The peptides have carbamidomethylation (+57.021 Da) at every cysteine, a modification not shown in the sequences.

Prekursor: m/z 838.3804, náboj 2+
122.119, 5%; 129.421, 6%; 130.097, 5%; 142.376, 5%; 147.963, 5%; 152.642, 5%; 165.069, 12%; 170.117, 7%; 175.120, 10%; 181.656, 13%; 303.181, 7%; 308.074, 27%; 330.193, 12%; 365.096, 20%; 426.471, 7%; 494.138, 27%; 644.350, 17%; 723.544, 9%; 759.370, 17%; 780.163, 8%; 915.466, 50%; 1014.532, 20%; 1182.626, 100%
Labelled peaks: y1 175.120, y2 303.181, b2 308.074, b3 365.096, b4 494.138, y6 644.350, y7 759.370, y9 915.466, y10 1014.532, y12 1182.626
Shortlist:
* M[Oxidation]CGEPAVGVDAAAQQR (99%)
Calculated monoisotopic mass: 1674.7454 Da; Precursor mass error: +0.5 ppm; Share of listed intensity explained: 75%; Source protein: Possible oxidoreductase (Rv0161, O07406)

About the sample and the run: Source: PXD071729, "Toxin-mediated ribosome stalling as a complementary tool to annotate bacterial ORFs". The biological material was derived from Mycobacterium tuberculosis H37Rv. The protein sample was treated with trypsin for digestion. Run on Orbitrap Eclipse.